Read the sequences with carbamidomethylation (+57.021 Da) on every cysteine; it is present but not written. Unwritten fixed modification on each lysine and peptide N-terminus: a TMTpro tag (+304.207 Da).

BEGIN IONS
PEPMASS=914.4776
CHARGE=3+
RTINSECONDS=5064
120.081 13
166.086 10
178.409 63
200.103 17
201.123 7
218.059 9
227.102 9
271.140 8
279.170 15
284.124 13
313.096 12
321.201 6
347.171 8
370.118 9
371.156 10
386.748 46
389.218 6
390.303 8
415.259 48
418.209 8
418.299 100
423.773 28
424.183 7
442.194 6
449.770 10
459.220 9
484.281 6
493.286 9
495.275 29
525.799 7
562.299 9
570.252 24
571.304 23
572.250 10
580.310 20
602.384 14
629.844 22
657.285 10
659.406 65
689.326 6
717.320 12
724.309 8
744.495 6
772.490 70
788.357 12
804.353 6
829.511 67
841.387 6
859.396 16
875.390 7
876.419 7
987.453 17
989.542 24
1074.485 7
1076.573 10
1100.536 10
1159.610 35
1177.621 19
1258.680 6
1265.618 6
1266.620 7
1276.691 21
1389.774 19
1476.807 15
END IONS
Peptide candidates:
1. LPSGLGCSTVLSPEGSAQFAAQIF (0.99)
Modified residues: only the fixed ones; Chemical formula: C116[13C]7H194N28[15N]2O38S; Theoretical neutral mass: 2740.4067 Da; Error: +1.6 ppm; Cleavages seen: 13 of 23; Protein match: Bifunctional phosphoribosylaminoimidazole carboxylase/phosphoribosylaminoimidazole succinocarboxamide synthetase (PAICS, P22234); Residues: 368-391; Organism: Homo sapiens; Observed mass: 2740.411 Da; Cleavage: one end was not made by the enzyme; Order not shown by the fragments: P2-S3, P13-Q22
Peak assignments: y1 = 166.086, y2 = 279.170, y12 = 1265.618, b1 = 418.299, b3 = 602.384, b4 = 659.406, b5 = 772.490, b6 = 829.511, b7 = 989.542, b8 = 1076.573, b9 = 1177.621, b10 = 1276.691, b11 = 1389.774, b12 = 1476.807, y3-18 = 389.218, b9-18 = 1159.610, b10-18 = 1258.680, a1 = 390.303, a5 = 744.495, int(AQ) = 200.103, int(TV) = 201.123, int(GC) = 218.059, int(PE) = 227.102, int(AAQ) = 271.140, int(PEG) = 284.124, int(AQF) = 347.171, int(SPEG) = 371.156, int(AQFA) = 418.209, int(PEGSA) = 442.194, int(PEGSAQ) = 570.252, int(PSGLGC) = 572.250, immonium F = 120.081, y12+i = 1266.620

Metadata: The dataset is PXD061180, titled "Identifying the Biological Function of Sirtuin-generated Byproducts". The sample derives from Homo sapiens. Sample conditions: strain: HCT116; material: cell lysate; extract: soluble fraction after 48-58 °C heat gradient; multiplexed treatments: water control, O-acetyl-ADP-ribose, ADP-ribose, nicotinamide, NAD, AMP (1 mM each). Digest: trypsin. How were the spectra acquired? On Orbitrap Fusion Lumos, using HCD.